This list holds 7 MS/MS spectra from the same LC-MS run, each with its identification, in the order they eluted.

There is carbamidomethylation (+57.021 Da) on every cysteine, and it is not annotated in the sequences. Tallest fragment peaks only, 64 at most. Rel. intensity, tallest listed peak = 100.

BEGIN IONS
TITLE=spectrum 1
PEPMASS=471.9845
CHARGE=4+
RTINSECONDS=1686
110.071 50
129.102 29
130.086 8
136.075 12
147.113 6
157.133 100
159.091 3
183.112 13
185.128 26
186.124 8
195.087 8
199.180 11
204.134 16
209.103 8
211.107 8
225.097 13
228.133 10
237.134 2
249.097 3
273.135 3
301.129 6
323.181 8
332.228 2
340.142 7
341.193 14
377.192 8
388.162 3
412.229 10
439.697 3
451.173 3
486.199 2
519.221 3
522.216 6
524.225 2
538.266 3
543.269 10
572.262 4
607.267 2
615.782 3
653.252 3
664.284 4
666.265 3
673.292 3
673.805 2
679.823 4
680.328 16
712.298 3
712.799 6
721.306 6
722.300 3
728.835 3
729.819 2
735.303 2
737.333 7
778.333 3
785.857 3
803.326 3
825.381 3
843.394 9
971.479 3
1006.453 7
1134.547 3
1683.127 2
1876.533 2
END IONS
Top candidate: KALLNN(deam)SHYYHMAHGK
ID confidence: highly likely
Other possibilities: KALLN(deam)NSHYYHMAHGK, less likely
The peaks do not settle the modification site.
Modifications: deamidation on N6
Mass error: -0.6 ppm
Bond coverage: 11 of 15
Taxon: Homo sapiens
Assignments, assuming the first:
ion	m/z
y1	147.113
y2	204.134
y3	341.193
y4	412.229
y5	543.269
y6	680.328
y7	843.394
y8	1006.453
y9^2	572.262
y10^2	615.782
y11^2	673.292
y1-H2O	129.102
y1-NH3	130.086
y2-H2O	186.124
y3-H2O	323.181
y10-NH3^2	607.267
y11-H2O^2	664.284
y12-H2O^2	721.306
y13-NH3^2	778.333
b2-NH3	183.112
b12-NH3^2	728.835
internal-HMA	340.142
internal-SHY	388.162
immonium H	110.071
immonium Y	136.075

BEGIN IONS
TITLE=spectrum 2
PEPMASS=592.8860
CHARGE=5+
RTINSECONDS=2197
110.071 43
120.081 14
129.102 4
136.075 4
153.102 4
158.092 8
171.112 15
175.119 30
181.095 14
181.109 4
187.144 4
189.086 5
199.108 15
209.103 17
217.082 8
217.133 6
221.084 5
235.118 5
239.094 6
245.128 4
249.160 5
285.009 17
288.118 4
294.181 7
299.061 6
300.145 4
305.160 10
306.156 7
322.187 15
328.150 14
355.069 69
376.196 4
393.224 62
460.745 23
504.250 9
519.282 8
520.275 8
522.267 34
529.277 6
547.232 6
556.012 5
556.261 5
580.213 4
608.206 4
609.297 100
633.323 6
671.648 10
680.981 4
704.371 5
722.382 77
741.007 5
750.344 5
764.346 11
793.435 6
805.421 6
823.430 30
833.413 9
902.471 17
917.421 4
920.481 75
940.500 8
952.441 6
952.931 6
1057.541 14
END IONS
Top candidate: ALEYGASCEDIARVCHAHPTLSEAFR
ID confidence: highly likely
Modifications: only the fixed ones
Mass error: +7.8 ppm
Bond coverage: 10 of 25
Taxon: Homo sapiens
Assignments:
ion	m/z
y1	175.119
y2	322.187
y3	393.224
y4	522.267
y5	609.297
y6	722.382
y7	823.430
y8	920.481
y8^2	460.745
y9	1057.541
y9^2	529.277
y11^2	633.323
y1-NH3	158.092
y2-NH3	305.160
y3-NH3	376.196
y6-H2O	704.371
y7-H2O	805.421
y8-H2O	902.471
y9-H2O^2	520.275
internal-PT-CO	171.112
internal-PT-H2O	181.095
internal-HA-CO	181.109
internal-SE-CO	189.086
internal-PT	199.108
internal-HA	209.103
internal-SE	217.082
internal-HP	235.118
internal-SEA	288.118
internal-AHP	306.156
immonium H	110.071
immonium F	120.081
immonium Y	136.075

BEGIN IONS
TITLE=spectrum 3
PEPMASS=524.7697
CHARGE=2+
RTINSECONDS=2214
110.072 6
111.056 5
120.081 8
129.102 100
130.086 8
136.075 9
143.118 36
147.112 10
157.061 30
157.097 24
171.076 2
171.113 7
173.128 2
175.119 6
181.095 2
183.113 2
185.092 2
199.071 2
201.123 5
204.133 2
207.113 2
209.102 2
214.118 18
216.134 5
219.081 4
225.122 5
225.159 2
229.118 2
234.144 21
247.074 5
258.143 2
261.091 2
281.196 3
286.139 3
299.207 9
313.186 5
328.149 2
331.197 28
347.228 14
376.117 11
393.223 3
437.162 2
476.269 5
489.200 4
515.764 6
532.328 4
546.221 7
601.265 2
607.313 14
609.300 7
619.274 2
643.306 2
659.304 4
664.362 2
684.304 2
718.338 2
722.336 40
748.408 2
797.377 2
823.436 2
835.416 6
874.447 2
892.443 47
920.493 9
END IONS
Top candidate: GVGIDMEISK
ID confidence: almost certain
Modifications: none
Mass error: -2.1 ppm
Bond coverage: 8 of 9
Taxon: Homo sapiens
Assignments:
ion	m/z
y1	147.112
y2	234.144
y3	347.228
y4	476.269
y5	607.313
y6	722.336
y7	835.416
y8	892.443
b2	157.097
b3	214.118
y1-NH3	130.086
y2-H2O	216.134
b7-H2O	684.304
b8-H2O	797.377
a2	129.102
precursor-H2O^2	515.764
internal-GI-CO	143.118
internal-GI	171.113
internal-IS-CO	173.128
internal-IS-H2O	183.113
internal-IS	201.123
internal-DM-CO	219.081
internal-ID	229.118
internal-DM	247.074
internal-ME	261.091
internal-GID	286.139
internal-DME	376.117
internal-IDME	489.200

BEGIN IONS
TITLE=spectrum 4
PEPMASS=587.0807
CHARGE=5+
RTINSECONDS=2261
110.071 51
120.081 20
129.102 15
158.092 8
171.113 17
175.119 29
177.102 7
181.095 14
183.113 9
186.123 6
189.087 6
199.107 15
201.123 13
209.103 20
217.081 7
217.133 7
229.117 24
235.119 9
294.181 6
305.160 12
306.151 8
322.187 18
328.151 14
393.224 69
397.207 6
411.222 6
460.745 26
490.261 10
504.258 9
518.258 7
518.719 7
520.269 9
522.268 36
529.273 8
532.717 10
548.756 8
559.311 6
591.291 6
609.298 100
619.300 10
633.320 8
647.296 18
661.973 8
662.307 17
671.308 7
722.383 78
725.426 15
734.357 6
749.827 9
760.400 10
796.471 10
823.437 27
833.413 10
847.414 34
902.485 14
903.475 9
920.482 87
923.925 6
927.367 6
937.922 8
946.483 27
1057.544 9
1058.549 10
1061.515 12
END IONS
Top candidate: (ac)-LEYGASCEDIARVCHAHPTLSEAFR
ID confidence: highly likely
Modifications: acetylation on the N-terminus
Mass error: +7.9 ppm
Bond coverage: 10 of 24
Taxon: Homo sapiens
Assignments:
ion	m/z
y1	175.119
y2	322.187
y3	393.224
y4	522.268
y5	609.298
y6	722.383
y7	823.437
y8	920.482
y8^2	460.745
y9	1057.544
y9^2	529.273
y11^2	633.320
y1-NH3	158.092
y2-NH3	305.160
y4-H2O	504.258
y5-H2O	591.291
y9-H2O^2	520.269
internal-PT-CO	171.113
internal-PT-H2O	181.095
internal-LS-H2O	183.113
internal-SE-CO	189.087
internal-PT	199.107
internal-LS	201.123
internal-HA	209.103
internal-SE	217.081
internal-DI	229.117
internal-HP	235.119
immonium H	110.071
immonium F	120.081
y9 M+1	1058.549

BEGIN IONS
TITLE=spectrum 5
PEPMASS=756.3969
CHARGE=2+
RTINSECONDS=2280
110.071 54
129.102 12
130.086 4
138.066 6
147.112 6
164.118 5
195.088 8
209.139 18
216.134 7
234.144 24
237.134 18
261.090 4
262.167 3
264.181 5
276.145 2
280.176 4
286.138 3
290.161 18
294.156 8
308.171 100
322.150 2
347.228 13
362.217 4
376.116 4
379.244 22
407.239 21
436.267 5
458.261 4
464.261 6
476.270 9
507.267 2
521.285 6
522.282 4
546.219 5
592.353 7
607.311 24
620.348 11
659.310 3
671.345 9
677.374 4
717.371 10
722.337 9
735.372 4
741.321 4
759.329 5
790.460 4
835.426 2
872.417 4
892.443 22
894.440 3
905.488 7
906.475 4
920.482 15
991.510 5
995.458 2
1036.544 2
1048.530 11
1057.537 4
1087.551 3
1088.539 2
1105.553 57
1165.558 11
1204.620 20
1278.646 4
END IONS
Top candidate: LGHVGGVGIDMEISK
ID confidence: almost certain
Modifications: none
Mass error: -1.4 ppm
Bond coverage: 13 of 14
Taxon: Homo sapiens
Assignments:
ion	m/z
y1	147.112
y2	234.144
y3	347.228
y4	476.270
y5	607.311
y6	722.337
y7	835.426
y8	892.443
y9	991.510
y10	1048.530
y11	1105.553
y12	1204.620
y13^2	671.345
b3	308.171
b4	407.239
b5	464.261
b6	521.285
b7	620.348
b8	677.374
b9	790.460
b10	905.488
b12	1165.558
b13	1278.646
y1-H2O	129.102
y1-NH3	130.086
y2-H2O	216.134
y4-H2O	458.261
y11-H2O	1087.551
b3-H2O	290.161
a3	280.176
a4	379.244
a5	436.267
a7	592.353
internal-GH	195.088
internal-HV-CO	209.139
internal-HV	237.134
internal-ME	261.090
internal-GID	286.138
internal-GHV	294.156
internal-DME	376.116
immonium H	110.071

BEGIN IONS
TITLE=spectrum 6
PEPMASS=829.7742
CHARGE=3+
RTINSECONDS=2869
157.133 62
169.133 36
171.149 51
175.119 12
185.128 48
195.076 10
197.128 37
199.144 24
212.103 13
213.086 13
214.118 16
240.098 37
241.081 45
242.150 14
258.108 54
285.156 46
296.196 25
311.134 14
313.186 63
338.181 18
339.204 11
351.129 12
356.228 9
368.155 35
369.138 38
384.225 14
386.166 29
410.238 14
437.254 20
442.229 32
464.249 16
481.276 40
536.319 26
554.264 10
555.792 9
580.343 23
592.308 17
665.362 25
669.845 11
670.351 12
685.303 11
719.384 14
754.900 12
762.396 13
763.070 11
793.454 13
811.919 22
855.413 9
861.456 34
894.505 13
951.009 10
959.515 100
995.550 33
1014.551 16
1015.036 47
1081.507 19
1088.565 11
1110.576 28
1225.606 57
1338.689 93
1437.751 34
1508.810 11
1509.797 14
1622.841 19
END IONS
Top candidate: ALQEQPVVNAVIDDTTKEVVYR
ID confidence: almost certain
Modifications: none
Mass error: -0.4 ppm
Bond coverage: 19 of 21
Taxon: Homo sapiens
Assignments:
ion	m/z
y1	175.119
y2	338.181
y3	437.254
y4	536.319
y5	665.362
y6	793.454
y7	894.505
y8	995.550
y9	1110.576
y9^2	555.792
y10	1225.606
y11	1338.689
y11^2	669.845
y12	1437.751
y12^2	719.384
y13^2	754.900
y14	1622.841
y14^2	811.919
y15^2	861.456
y17^2	959.515
b2	185.128
b3	313.186
b4	442.229
y17-NH3^2	951.009
y18-NH3^2	1015.036
a2	157.133
internal-PV-CO	169.133
internal-VV-CO	171.149
internal-PV	197.128
internal-VV	199.144
internal-VN	214.118
internal-QE-H2O	240.098
internal-LQ	242.150
internal-QE	258.108
internal-VNA	285.156
internal-PVV	296.196
internal-QEQ-H2O	368.155
internal-VVNA	384.225
internal-QEQ	386.166
internal-PVVN	410.238
internal-PVVNA	481.276
internal-PVVNAV	580.343
y11^2 M+1	670.351

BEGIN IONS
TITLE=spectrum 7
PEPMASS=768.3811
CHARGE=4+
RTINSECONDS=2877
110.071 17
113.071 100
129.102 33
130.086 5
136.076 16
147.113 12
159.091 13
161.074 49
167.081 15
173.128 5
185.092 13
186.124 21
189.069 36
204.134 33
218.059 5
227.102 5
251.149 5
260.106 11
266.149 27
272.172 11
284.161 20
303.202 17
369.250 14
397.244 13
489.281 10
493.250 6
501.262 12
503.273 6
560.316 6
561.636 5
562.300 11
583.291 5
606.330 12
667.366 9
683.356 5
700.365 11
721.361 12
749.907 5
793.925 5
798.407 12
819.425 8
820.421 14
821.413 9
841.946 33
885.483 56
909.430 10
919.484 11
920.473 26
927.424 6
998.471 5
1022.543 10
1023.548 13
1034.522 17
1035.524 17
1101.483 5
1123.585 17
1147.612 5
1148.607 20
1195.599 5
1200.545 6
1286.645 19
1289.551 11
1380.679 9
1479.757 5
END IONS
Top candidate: MAGGAVHIDYNCVPSVIYTHPEVAWVGK
ID confidence: highly likely
Modifications: only the fixed ones
Mass error: +3.6 ppm
Bond coverage: 14 of 27
Taxon: Homo sapiens
Assignments:
ion	m/z
y1	147.113
y2	204.134
y3	303.202
y4	489.281
y5	560.316
y8	885.483
y9	1022.543
y10	1123.585
y10^2	562.300
y11	1286.645
y12^2	700.365
y13^2	749.907
y15^2	841.946
y15^3	561.636
b3	260.106
b12	1289.551
y1-H2O	129.102
y1-NH3	130.086
y2-H2O	186.124
internal-VPS-H2O	266.149
internal-VPS	284.161
internal-PSVI	397.244
internal-PEVAW	583.291
immonium H	110.071
immonium Y	136.076
immonium W	159.091

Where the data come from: Sample organism: Homo sapiens. Fragmentation technique: HCD.